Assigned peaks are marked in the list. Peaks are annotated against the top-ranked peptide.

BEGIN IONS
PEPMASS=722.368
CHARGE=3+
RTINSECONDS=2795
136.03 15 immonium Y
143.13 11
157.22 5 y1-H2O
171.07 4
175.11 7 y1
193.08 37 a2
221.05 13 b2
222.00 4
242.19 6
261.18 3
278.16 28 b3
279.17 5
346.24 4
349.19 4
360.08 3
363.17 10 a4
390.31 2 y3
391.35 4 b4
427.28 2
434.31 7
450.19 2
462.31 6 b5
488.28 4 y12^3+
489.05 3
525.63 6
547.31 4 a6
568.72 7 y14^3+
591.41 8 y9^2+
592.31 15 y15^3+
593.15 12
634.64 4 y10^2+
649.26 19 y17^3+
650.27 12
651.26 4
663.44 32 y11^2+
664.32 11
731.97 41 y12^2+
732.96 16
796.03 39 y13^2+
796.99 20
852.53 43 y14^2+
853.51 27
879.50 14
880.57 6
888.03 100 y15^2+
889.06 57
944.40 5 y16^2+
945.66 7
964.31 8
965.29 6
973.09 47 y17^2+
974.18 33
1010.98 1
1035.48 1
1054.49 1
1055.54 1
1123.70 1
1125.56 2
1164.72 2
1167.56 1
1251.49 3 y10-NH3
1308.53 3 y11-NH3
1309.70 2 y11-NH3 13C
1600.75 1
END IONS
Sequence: GYGIALQHGSPYRDLFSQR
How sure: 0.99
Theoretical neutral mass: 2164.0814 Da | Backbone bonds with an ion: 11 of 18 | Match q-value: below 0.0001 | Residues whose order the peaks leave open: G1-Y2, P11-F16, S17-Q18

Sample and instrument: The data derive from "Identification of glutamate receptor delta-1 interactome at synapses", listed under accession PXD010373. The sample was sourced from Mus musculus. The sample: strain: Swiss; material: brain synaptic membrane fraction; time: postnatal day 15; extract: immunoprecipitation, on-bead tryptic digest. Proteolysis: trypsin. The instrument in this experiment was Orbitrap Fusion Lumos; ions were fragmented by HCD. MS2 resolution: low (0.5 m/z tolerance).